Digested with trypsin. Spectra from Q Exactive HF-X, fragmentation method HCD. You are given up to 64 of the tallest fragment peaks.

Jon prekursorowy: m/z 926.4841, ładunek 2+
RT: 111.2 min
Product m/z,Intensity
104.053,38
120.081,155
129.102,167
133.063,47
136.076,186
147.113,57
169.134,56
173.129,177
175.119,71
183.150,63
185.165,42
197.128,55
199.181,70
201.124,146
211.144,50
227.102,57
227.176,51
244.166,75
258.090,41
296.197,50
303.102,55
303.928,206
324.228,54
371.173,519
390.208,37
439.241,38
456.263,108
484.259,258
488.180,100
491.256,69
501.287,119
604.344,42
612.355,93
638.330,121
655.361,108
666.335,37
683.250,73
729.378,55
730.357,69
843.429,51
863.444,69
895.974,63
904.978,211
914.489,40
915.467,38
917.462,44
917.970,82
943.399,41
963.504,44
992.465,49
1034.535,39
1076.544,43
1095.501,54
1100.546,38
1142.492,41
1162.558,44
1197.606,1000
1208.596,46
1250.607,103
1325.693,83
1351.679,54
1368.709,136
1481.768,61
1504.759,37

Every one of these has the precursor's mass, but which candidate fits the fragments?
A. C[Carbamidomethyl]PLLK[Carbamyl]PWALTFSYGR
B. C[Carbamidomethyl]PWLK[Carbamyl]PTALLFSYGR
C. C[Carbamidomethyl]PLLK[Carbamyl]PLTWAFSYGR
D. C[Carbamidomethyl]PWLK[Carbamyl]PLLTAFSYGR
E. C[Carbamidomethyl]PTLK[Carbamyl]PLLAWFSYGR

Select A (C[Carbamidomethyl]PLLK[Carbamyl]PWALTFSYGR). For the b and y ions, the match counts are 13 for A, 3 for B, 10 for C, 4 for D and 3 for E.

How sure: 0.90
Fragment matches:
| m/z | ion |
|---|---|
| 175.119 | y1 |
| 730.357 | y6 |
| 843.429 | y7 |
| 914.489 | y8 |
| 1100.546 | y9 |
| 1197.606 | y10 |
| 1368.709 | y11 |
| 1481.768 | y12 |
| 258.090 | b2 |
| 371.173 | b3 |
| 484.259 | b4 |
| 655.361 | b5 |
| 729.378 | b12++ |
| 1351.679 | y11-NH3 |
| 638.330 | b5-NH3 |
| 456.263 | a4 |
| 917.462 | precursor-H2O++ |
| 917.970 | precursor-NH3++ |
| 183.150 | internal-PL-CO |
| 199.181 | internal-LL-CO |
| 211.144 | internal-PL |
| 227.176 | internal-LL |
| 324.228 | internal-PLL |
| 120.081 | imm. F |
| 136.076 | imm. Y |